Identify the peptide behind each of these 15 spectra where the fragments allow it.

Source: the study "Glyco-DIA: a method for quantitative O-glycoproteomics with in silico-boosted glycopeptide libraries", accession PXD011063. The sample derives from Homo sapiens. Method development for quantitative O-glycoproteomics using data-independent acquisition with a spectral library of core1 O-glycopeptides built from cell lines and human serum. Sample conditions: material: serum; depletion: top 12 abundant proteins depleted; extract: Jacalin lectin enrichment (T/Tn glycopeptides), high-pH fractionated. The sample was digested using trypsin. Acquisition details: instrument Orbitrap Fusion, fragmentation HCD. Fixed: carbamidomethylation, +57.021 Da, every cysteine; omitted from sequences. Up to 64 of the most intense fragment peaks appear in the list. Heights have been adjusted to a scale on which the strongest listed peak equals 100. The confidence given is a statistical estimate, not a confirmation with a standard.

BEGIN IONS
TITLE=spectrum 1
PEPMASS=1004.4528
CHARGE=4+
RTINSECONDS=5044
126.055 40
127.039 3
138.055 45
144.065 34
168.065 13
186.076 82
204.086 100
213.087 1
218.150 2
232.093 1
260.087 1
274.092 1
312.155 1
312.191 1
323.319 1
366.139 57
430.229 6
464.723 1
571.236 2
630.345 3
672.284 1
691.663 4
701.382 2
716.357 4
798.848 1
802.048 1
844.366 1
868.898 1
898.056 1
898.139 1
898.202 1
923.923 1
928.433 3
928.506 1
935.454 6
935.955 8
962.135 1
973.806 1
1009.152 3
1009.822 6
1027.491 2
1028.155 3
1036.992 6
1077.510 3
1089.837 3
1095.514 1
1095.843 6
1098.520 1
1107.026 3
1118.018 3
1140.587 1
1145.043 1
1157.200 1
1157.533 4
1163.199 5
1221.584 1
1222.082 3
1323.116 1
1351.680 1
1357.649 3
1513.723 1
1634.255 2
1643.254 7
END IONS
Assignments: 138.055 is oxonium HexNAc fragment, 144.065 is oxonium HexNAc fragment, 168.065 is oxonium HexNAc-2H2O, 186.076 is oxonium HexNAc-H2O, 204.086 is oxonium HexNAc, 213.087 is int PD, 218.150 is y2, 232.093 is a3, 260.087 is b3, 312.155 is int PDV, 366.139 is oxonium HexHexNAc, 430.229 is y4, 571.236 is b6, 630.345 is y6, 672.284 is b7, 701.382 is y7, 844.366 is b9, 928.506 is y9, 935.454 is y18++, 935.955 is y18++ 13C, 1009.152 is y30+++, 1095.514 is Y0+++, 1098.520 is y22-NH3++, 1107.026 is y22++, 1140.587 is y11, 1163.199 is Y1+++, 1357.649 is y13
Candidate: DGSPDVTTADIGANTPDATKGCPDVQASLPDAK plus O-linked sugar of composition HexNAc2Hex2 (+730.264 Da), site not determined
Est. probability: 90%
Close rivals: n/a

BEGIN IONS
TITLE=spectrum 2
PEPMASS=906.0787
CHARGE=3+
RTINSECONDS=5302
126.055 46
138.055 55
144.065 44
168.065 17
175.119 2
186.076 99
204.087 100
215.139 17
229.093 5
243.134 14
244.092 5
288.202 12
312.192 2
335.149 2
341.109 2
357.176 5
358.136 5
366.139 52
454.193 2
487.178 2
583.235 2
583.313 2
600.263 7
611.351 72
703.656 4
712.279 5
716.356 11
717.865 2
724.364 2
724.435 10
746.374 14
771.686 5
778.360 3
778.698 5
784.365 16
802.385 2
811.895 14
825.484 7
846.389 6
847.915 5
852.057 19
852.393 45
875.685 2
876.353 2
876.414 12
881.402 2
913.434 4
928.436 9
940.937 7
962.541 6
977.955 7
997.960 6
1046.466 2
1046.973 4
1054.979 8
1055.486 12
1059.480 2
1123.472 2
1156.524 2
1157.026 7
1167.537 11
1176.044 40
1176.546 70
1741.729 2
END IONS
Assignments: 138.055 is oxonium HexNAc fragment, 144.065 is oxonium HexNAc fragment, 168.065 is oxonium HexNAc-2H2O, 175.119 is y1, 186.076 is oxonium HexNAc-H2O, 204.087 is oxonium HexNAc, 215.139 is a2, 229.093 is int NN, 243.134 is b2, 244.092 is int EN, 288.202 is y2, 312.192 is int TIP, 357.176 is b3, 358.136 is int ENN, 366.139 is oxonium HexHexNAc, 454.193 is b4-NH3, 487.178 is int ENNE, 583.235 is b5-NH3, 600.263 is b5, 611.351 is y5, 703.656 is y18+++, 712.279 is b6-NH3, 717.865 is y12++, 724.435 is y6, 746.374 is y13++, 784.365 is Y0+++, 811.895 is y14++, 825.484 is y7, 852.057 is Y1+++, 852.393 is Y1+++ 13C, 876.414 is y15++, 940.937 is y16++, 962.541 is y8, 997.960 is y17++, 1046.466 is y18-NH3++, 1046.973 is y18-NH3++ 13C, 1054.979 is y18++, 1055.486 is y18++ 13C, 1176.044 is Y0++, 1176.546 is Y0++ 13C
Candidate: LENNEEMGDEEVHT[Glycan:O-HexNAc1Hex1]IPPELR
Est. probability: 90%
Close rivals: n/a

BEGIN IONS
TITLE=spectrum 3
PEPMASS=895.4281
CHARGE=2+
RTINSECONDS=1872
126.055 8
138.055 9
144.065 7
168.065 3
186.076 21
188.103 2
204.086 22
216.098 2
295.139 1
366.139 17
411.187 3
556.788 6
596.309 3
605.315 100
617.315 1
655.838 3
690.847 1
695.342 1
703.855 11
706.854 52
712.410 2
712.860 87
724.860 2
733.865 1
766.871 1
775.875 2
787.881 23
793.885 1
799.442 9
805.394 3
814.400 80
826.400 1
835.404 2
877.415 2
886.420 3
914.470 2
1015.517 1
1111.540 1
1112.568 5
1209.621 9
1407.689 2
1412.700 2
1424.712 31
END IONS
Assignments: 138.055 is oxonium HexNAc fragment, 144.065 is oxonium HexNAc fragment, 168.065 is oxonium HexNAc-2H2O, 186.076 is oxonium HexNAc-H2O, 188.103 is a2, 204.086 is oxonium HexNAc, 216.098 is b2, 295.139 is b3-H2O, 366.139 is oxonium HexHexNAc, 411.187 is int PPTD, 556.788 is y11++, 596.309 is y12-H2O++, 605.315 is y12++, 655.838 is y13++, 712.410 is y7, 712.860 is Y0++, 799.442 is y8, 814.400 is Y1++, 914.470 is y9, 1015.517 is y10, 1112.568 is y11, 1209.621 is y12, 1424.712 is Y0
Candidate: NTPPTDSPSKAGPR with O-linked sugar of composition HexNAc1Hex1 (+365.132 Da) (unlocalised)
Est. probability: 90%
Close rivals: n/a

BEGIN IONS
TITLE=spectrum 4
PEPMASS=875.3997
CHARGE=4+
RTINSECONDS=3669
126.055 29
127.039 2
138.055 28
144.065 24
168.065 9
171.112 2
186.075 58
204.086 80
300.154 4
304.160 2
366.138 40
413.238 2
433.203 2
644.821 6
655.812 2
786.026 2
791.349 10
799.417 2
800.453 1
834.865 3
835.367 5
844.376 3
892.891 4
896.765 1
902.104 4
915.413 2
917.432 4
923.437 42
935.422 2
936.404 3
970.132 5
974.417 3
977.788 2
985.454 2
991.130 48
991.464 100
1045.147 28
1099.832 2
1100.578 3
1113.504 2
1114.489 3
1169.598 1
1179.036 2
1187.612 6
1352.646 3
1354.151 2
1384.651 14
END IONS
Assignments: 138.055 is oxonium HexNAc fragment, 144.065 is oxonium HexNAc fragment, 168.065 is oxonium HexNAc-2H2O, 171.112 is b2, 186.075 is oxonium HexNAc-H2O, 204.086 is oxonium HexNAc, 300.154 is b3, 304.160 is y2, 366.138 is oxonium HexHexNAc, 413.238 is b4, 433.203 is y3, 786.026 is y21+++, 791.349 is y14++, 799.417 is b7, 834.865 is y15++, 835.367 is y15++ 13C, 844.376 is y7, 915.413 is y8, 923.437 is Y0+++, 985.454 is y18++, 991.130 is Y1+++, 991.464 is Y1+++ 13C, 1100.578 is b10, 1114.489 is y20++, 1169.598 is b11-H2O, 1187.612 is b11, 1384.651 is Y0++
Candidate: IGEIKEETTVSPPHTSM[Oxidation]APAQDEER with O-linked sugar of composition HexNAc2Hex2 (+730.264 Da) (unlocalised)
Est. probability: 90%
Close rivals: n/a

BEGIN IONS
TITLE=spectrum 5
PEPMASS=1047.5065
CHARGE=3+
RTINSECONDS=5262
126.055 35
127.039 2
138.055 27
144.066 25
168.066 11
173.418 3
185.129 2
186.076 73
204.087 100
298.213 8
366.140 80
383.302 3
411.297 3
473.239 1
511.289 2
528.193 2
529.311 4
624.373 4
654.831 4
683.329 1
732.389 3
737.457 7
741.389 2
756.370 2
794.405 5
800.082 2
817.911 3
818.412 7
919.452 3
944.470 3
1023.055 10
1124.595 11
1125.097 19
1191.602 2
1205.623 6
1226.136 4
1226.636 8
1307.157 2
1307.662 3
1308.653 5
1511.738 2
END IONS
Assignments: no ion series assigned
Candidate: unassigned

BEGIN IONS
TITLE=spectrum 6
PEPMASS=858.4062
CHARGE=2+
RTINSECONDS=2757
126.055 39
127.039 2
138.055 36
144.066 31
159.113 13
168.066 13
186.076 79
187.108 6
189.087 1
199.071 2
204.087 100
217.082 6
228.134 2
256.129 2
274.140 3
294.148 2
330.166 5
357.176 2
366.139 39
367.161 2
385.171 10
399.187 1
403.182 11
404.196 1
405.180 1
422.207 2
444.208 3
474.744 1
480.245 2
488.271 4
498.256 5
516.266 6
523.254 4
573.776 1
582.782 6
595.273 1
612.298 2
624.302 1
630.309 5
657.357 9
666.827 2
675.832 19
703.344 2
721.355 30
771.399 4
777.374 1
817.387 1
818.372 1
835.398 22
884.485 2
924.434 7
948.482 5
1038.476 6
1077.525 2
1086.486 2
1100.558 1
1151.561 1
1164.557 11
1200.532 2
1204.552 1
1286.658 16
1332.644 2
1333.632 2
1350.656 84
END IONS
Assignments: 138.055 is oxonium HexNAc fragment, 144.066 is oxonium HexNAc fragment, 159.113 is a2, 168.066 is oxonium HexNAc-2H2O, 186.076 is oxonium HexNAc-H2O, 187.108 is b2, 189.087 is int SE-CO, 199.071 is int SE-H2O, 204.087 is oxonium HexNAc, 217.082 is int SE, 228.134 is int IN, 256.129 is b3-H2O, 274.140 is b3, 294.148 is y2, 330.166 is int SEI, 357.176 is int EIN, 366.139 is oxonium HexHexNAc, 385.171 is b4-H2O, 403.182 is b4, 404.196 is y3-H2O, 405.180 is y3-NH3, 422.207 is y3, 444.208 is int SEIN, 474.744 is y8++, 488.271 is a5, 498.256 is b5-H2O, 516.266 is b5, 523.254 is y4, 573.776 is y10-H2O++, 582.782 is y10++, 612.298 is b6-H2O, 624.302 is y5, 630.309 is b6, 657.357 is y6-CH4SO, 675.832 is Y0++, 703.344 is y6-H2O, 721.355 is y6, 771.399 is y7-CH4SO, 777.374 is Y1++, 817.387 is y7-H2O, 818.372 is y7-NH3, 835.398 is y7, 884.485 is y8-CH4SO, 948.482 is y8, 1077.525 is y9, 1100.558 is y10-CH4SO, 1164.557 is y10, 1204.552 is b11, 1350.656 is Y0
Candidate: SVSEINPTTQM[Oxidation]K with O-linked sugar of composition HexNAc1Hex1 (+365.132 Da) (unlocalised)
Est. probability: 90%
Close rivals: n/a

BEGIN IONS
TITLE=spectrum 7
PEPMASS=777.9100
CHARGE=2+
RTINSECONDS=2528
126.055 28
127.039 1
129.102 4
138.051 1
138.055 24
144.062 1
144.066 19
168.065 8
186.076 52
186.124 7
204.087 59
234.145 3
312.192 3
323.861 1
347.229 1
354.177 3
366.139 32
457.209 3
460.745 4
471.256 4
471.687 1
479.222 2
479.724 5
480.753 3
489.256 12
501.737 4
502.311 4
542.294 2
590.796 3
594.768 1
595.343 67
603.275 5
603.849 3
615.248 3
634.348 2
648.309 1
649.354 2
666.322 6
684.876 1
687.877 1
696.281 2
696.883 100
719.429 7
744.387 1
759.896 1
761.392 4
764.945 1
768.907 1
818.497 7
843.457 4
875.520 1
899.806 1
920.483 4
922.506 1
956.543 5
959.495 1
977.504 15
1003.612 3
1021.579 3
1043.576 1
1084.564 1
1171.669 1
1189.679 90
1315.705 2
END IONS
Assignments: 129.102 is y1-H2O, 138.055 is oxonium HexNAc fragment, 144.066 is oxonium HexNAc fragment, 168.065 is oxonium HexNAc-2H2O, 186.076 is oxonium HexNAc-H2O, 186.124 is int GK, 204.087 is oxonium HexNAc, 234.145 is y2, 347.229 is y3, 354.177 is b4-H2O, 366.139 is oxonium HexHexNAc, 471.256 is b5, 502.311 is y10++, 542.294 is b6, 595.343 is Y0++, 696.883 is Y1++, 719.429 is y7, 744.387 is b8, 818.497 is y8, 843.457 is b9, 956.543 is b10, 1003.612 is y10, 1043.576 is b11, 1189.679 is Y0
Candidate: GEGKVATTVISK + O-linked sugar of composition HexNAc1Hex1 (+365.132 Da) (site open)
Est. probability: 90%
Close rivals: n/a

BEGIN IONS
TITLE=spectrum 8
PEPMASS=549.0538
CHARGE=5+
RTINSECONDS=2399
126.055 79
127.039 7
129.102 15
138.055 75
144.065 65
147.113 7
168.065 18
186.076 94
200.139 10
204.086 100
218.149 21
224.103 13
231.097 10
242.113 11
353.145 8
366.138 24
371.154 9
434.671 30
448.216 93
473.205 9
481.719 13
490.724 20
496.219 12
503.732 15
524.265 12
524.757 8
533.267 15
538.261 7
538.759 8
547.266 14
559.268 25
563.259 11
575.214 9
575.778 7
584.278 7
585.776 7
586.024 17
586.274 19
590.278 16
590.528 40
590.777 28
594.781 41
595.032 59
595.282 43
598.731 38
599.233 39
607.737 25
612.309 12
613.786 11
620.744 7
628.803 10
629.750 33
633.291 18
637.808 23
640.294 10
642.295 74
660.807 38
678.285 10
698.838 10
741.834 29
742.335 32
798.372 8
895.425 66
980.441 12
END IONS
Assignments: 129.102 is y1-H2O, 138.055 is oxonium HexNAc fragment, 144.065 is oxonium HexNAc fragment, 147.113 is y1, 168.065 is oxonium HexNAc-2H2O, 186.076 is oxonium HexNAc-H2O, 200.139 is y2-H2O, 204.086 is oxonium HexNAc, 218.149 is y2, 231.097 is int TE, 366.138 is oxonium HexHexNAc, 448.216 is y8++, 481.719 is b8-H2O++, 490.724 is b8++, 503.732 is y9-H2O++, 538.261 is b9-H2O++, 538.759 is b9-H2O++ 13C, 547.266 is b9++, 563.259 is y10++, 575.778 is b10++, 594.781 is Y0++++, 595.032 is Y0++++ 13C, 595.282 is y5-NH3, 612.309 is y5, 613.786 is y11++, 633.291 is y12-H2O++, 642.295 is y12++, 678.285 is int PGEHQE, 698.838 is y13++, 798.372 is y7, 895.425 is y8, 980.441 is b8
Candidate: EKVHENENIGTTEPGEHQEAK + O-linked sugar of composition HexNAc1Hex1 (+365.132 Da) (site open)
Est. probability: 90%
Close rivals: n/a

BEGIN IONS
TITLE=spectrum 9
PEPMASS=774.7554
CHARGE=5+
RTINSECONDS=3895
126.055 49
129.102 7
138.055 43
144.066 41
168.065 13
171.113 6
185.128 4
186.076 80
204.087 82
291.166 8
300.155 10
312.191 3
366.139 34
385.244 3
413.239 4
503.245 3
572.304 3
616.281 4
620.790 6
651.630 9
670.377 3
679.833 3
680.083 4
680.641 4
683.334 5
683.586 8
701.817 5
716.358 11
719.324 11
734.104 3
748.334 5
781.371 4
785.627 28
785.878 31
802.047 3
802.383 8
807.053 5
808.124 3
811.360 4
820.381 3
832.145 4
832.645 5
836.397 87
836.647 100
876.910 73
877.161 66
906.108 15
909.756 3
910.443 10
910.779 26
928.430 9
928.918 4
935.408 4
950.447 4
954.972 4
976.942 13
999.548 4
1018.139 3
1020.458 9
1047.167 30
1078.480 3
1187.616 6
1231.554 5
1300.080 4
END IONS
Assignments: 129.102 is y1-H2O, 138.055 is oxonium HexNAc fragment, 144.066 is oxonium HexNAc fragment, 168.065 is oxonium HexNAc-2H2O, 171.113 is b2, 186.076 is oxonium HexNAc-H2O, 204.087 is oxonium HexNAc, 291.166 is y3, 300.155 is b3, 366.139 is oxonium HexHexNAc, 385.244 is a4, 413.239 is b4, 616.281 is y11++, 651.630 is y18+++, 670.377 is b6, 680.641 is y19+++, 785.627 is Y0++++, 785.878 is Y0++++ 13C, 811.360 is y15++, 820.381 is y7, 836.397 is Y1++++, 836.647 is Y1++++ 13C, 909.756 is y25+++, 910.443 is b17-H2O++, 935.408 is y8, 950.447 is b26+++, 954.972 is b18++, 976.942 is y18++, 1020.458 is y19++, 1047.167 is Y0+++, 1187.616 is b11, 1231.554 is y11, 1300.080 is y24++
Candidate: IGEIKEETTVSPPHTSMAPAQDEERDSGK + O-linked sugar of composition HexNAc2Hex2 (+730.264 Da) (site open)
Est. probability: 90%
Close rivals: n/a

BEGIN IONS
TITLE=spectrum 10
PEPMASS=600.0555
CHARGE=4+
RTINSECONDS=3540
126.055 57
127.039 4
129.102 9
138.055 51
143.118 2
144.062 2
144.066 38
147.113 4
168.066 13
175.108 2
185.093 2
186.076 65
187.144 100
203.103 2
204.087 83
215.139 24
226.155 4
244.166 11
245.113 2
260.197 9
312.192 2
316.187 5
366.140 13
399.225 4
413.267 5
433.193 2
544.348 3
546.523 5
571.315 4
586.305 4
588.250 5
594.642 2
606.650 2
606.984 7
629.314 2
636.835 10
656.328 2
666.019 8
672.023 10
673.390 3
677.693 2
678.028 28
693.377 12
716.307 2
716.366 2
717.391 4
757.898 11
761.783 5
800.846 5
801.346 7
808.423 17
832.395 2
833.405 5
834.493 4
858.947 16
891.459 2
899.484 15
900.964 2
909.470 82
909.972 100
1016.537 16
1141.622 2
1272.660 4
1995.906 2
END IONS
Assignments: 129.102 is y1-H2O, 138.055 is oxonium HexNAc fragment, 144.066 is oxonium HexNAc fragment, 147.113 is y1, 168.066 is oxonium HexNAc-2H2O, 175.108 is int TT-CO, 185.093 is int TT-H2O, 186.076 is oxonium HexNAc-H2O, 187.144 is a2, 203.103 is int TT, 204.087 is oxonium HexNAc, 215.139 is b2, 226.155 is y2-H2O, 244.166 is y2, 316.187 is b3, 366.140 is oxonium HexHexNAc, 399.225 is b4-H2O, 433.193 is int TTTE, 544.348 is y5, 571.315 is y10++, 606.650 is y16+++, 636.835 is y11++, 656.328 is int PEETAK, 673.390 is y6, 678.028 is Y0+++, 693.377 is y12++, 757.898 is y13++, 808.423 is y14++, 858.947 is y15++, 891.459 is b8, 899.484 is y8, 900.964 is y16-NH3++, 909.470 is y16++, 909.972 is y16++ 13C, 1016.537 is Y0++, 1141.622 is y10, 1272.660 is y11
Candidate: TITTTEIMNKPEETAKPK plus O-linked sugar of composition HexNAc1Hex1 (+365.132 Da), site not determined
Est. probability: 90%
Close rivals: n/a

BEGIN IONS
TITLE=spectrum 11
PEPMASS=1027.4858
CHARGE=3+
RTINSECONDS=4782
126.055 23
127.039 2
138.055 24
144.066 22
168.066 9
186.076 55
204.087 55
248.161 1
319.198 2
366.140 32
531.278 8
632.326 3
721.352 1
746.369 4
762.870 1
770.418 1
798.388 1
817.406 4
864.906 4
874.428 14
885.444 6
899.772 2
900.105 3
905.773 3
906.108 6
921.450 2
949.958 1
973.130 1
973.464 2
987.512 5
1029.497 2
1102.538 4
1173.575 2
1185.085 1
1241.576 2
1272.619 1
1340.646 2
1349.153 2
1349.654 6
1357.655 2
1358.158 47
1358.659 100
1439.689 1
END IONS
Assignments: 138.055 is oxonium HexNAc fragment, 144.066 is oxonium HexNAc fragment, 168.066 is oxonium HexNAc-2H2O, 186.076 is oxonium HexNAc-H2O, 204.087 is oxonium HexNAc, 248.161 is y2, 319.198 is y3, 366.140 is oxonium HexHexNAc, 531.278 is y5, 632.326 is y6, 721.352 is b15++, 746.369 is y7, 762.870 is b16-H2O++, 770.418 is b8, 798.388 is b17-H2O++, 817.406 is y8, 864.906 is b18++, 874.428 is y9, 885.444 is b9, 905.773 is Y0+++, 906.108 is Y0+++ 13C, 921.450 is b19++, 949.958 is b20++, 987.512 is y10, 1029.497 is b11, 1102.538 is y11, 1173.575 is y12, 1185.085 is y24++, 1241.576 is b13, 1340.646 is b14, 1357.655 is y14-H2O, 1358.158 is Y0++, 1358.659 is Y0++ 13C
Candidate: ATSSPGLRDGSPDVTTADIGANTPDATK with O-linked sugar of composition HexNAc1Hex1 (+365.132 Da); the site is not settled
Est. probability: 90%
Close rivals: n/a

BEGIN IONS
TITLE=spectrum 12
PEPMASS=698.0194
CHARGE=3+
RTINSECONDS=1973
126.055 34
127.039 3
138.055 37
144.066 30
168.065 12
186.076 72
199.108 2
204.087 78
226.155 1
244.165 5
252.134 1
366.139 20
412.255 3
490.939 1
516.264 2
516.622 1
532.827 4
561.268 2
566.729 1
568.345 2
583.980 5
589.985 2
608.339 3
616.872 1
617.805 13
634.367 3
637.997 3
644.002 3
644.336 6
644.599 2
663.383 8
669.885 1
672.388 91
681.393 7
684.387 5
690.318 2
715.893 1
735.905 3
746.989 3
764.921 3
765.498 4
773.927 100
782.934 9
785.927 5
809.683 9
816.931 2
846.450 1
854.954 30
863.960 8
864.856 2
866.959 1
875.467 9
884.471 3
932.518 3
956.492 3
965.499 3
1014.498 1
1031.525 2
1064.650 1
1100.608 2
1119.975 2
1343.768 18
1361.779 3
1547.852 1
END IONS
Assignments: 138.055 is oxonium HexNAc fragment, 144.066 is oxonium HexNAc fragment, 168.065 is oxonium HexNAc-2H2O, 186.076 is oxonium HexNAc-H2O, 199.108 is a2, 204.087 is oxonium HexNAc, 226.155 is y2-H2O, 244.165 is y2, 366.139 is oxonium HexHexNAc, 412.255 is y4, 532.827 is y10++, 568.345 is y11++, 608.339 is b12++, 616.872 is y12++, 681.393 is Y0++, 765.498 is y7, 782.934 is Y1++, 932.518 is b9-H2O, 1064.650 is y10, 1100.608 is b11-H2O, 1361.779 is Y0
Candidate: EPAPTTPKKPAPK and O-linked sugar of composition HexNAc2Hex2 (+730.264 Da), position not fixed by the fragments
Est. probability: 90%
Close rivals: n/a

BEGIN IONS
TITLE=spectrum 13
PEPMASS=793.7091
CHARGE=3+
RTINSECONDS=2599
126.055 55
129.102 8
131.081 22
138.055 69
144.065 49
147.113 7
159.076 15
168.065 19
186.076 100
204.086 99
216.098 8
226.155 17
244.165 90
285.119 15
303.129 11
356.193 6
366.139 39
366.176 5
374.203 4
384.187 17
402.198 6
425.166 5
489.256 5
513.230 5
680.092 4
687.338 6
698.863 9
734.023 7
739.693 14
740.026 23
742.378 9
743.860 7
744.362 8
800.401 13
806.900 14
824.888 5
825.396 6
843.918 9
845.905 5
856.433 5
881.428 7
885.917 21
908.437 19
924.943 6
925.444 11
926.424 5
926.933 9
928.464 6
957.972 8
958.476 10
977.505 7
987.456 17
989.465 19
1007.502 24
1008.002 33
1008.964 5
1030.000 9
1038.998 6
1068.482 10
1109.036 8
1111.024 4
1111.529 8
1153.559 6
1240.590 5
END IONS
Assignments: 129.102 is y1-H2O, 131.081 is a2, 138.055 is oxonium HexNAc fragment, 144.065 is oxonium HexNAc fragment, 147.113 is y1, 159.076 is b2, 168.065 is oxonium HexNAc-2H2O, 186.076 is oxonium HexNAc-H2O, 204.086 is oxonium HexNAc, 216.098 is b3, 226.155 is y2-H2O, 244.165 is y2, 285.119 is b4-H2O, 303.129 is b4, 366.139 is oxonium HexHexNAc, 374.203 is a5, 384.187 is b5-H2O, 402.198 is b5, 513.230 is b6-H2O, 698.863 is y13++, 739.693 is Y1+++, 740.026 is Y1+++ 13C, 742.378 is y14++, 806.900 is y15++, 856.433 is y16++, 885.917 is b18++, 925.444 is b19-H2O++, 928.464 is y18++, 1007.502 is Y0++, 1008.002 is Y0++ 13C, 1109.036 is Y1++
Candidate: SAGSVESPSVSSTHRVSDPK + O-linked sugar of composition HexNAc1Hex1 (+365.132 Da) (site open)
Est. probability: 90%
Close rivals: n/a

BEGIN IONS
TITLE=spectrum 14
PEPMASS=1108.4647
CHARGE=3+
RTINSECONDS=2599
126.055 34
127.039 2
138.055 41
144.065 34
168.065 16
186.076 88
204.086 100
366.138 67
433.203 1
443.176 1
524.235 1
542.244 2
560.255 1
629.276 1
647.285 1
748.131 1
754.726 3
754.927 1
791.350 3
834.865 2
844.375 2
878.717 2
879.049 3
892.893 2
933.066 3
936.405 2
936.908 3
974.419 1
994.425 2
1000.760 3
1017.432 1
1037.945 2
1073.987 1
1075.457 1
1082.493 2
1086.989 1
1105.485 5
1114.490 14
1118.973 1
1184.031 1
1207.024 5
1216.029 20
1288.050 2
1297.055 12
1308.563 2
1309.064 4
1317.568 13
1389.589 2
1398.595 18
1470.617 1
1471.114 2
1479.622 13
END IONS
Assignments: no ion series assigned
Candidate: no reliable match

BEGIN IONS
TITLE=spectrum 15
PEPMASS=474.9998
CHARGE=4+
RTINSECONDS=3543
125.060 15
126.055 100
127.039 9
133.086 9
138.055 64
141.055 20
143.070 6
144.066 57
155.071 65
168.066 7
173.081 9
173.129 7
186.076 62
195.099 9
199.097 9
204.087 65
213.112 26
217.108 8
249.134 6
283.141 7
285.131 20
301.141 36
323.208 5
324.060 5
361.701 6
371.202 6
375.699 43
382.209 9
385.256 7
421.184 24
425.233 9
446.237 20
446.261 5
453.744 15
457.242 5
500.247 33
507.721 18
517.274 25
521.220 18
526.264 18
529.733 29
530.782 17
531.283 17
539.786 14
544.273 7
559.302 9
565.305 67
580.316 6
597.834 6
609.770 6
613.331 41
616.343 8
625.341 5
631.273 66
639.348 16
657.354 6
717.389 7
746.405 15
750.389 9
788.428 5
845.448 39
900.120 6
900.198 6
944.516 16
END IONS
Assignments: 138.055 is oxonium HexNAc fragment, 144.066 is oxonium HexNAc fragment, 168.066 is oxonium HexNAc-2H2O, 186.076 is oxonium HexNAc-H2O, 204.087 is oxonium HexNAc, 375.699 is b6++, 425.233 is b7++, 446.237 is y4, 453.744 is b8++, 500.247 is b4, 517.274 is y5, 530.782 is b10-H2O++, 531.283 is b10-H2O++ 13C, 539.786 is b10++, 565.305 is Y0+++, 580.316 is b11-H2O++, 597.834 is y12++, 613.331 is b5, 616.343 is y6, 717.389 is y7, 750.389 is b6, 788.428 is y8, 845.448 is y9, 944.516 is y10
Candidate: RVEDLHVGATVAPSSR + O-linked sugar of composition HexNAc1 (+203.079 Da) (site open)
Est. probability: 90%
Close rivals: n/a